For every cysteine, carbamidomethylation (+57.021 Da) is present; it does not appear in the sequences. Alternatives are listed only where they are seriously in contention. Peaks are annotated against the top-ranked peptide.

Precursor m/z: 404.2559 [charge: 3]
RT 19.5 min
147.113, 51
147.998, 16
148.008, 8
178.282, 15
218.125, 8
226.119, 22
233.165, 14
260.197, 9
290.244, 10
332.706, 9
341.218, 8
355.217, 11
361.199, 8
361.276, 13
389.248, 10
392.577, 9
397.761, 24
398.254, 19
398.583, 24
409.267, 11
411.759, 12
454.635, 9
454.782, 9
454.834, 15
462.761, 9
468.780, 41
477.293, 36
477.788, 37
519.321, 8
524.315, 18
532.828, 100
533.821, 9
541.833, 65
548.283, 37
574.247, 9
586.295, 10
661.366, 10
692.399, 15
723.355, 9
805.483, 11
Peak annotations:
* 147.113 = y1 +K
* 389.248 = y3 +NK
* 355.217 = b5^2+
* 411.759 = b6^2+ +I
* 468.780 = b7^2+ +N
* 532.828 = b8^2+ +K
* 519.321 = y8-NH3^2+
* 409.267 = b3-NH3
* 692.399 = b5-NH3
* 805.483 = b6-NH3
* 524.315 = b8-NH3^2+
* 398.254 = prec-H2O^3+
* 398.583 = prec-NH3^3+
Putative peptide: RIRPWINKK
Estimated confidence: 95%
Mods: none; Chemical formula: C56H95N19O11; Calculated monoisotopic mass: 1209.7458 Da; Precursor error: +0.0 ppm; Matched intensity: 43%; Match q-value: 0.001

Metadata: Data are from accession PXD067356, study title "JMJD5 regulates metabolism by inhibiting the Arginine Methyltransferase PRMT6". The study's record names Homo sapiens and Mus musculus. Sample details: genotype: JMJD5 wild type. For digestion, trypsin was used. Instrument = Orbitrap Fusion Lumos; fragmentation = HCD.